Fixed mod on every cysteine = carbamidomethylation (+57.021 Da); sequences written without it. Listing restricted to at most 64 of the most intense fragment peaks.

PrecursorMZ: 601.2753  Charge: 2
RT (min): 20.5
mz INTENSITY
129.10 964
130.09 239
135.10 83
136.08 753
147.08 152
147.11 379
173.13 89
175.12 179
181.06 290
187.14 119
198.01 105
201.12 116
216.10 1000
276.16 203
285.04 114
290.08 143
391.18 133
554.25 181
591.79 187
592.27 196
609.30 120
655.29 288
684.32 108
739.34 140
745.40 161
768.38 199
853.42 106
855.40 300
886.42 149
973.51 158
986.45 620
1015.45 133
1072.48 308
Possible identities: {"SQMSITYDEK": "99%"}
Elemental formula: C50H80N12O20S
Error: +2.3 ppm
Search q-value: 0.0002
Observed mass: 1200.536 Da
Fragment ions: 147.11 = y1, 276.16 = y2, 391.18 = y3, 554.25 = y4, 655.29 = y5, 768.38 = y6, 855.40 = y7, 986.45 = y8, 216.10 = b2, 129.10 = y1-H2O, 130.09 = y1-NH3, 592.27 = p-H2O++, 173.13 = int SI-CO, 201.12 = int SI, 136.08 = imm. Y

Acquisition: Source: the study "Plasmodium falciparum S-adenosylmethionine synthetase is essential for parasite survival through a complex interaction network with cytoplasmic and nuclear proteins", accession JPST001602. Experimental condition: organism: Plasmodium falciparum; strain: NF54; extract: streptavidin pull-down of biotinylated proteins; method: nanoLC-MS/MS Orbitrap Exploris 480 DDA positive mode. Protease used: trypsin. Fragmentation = HCD.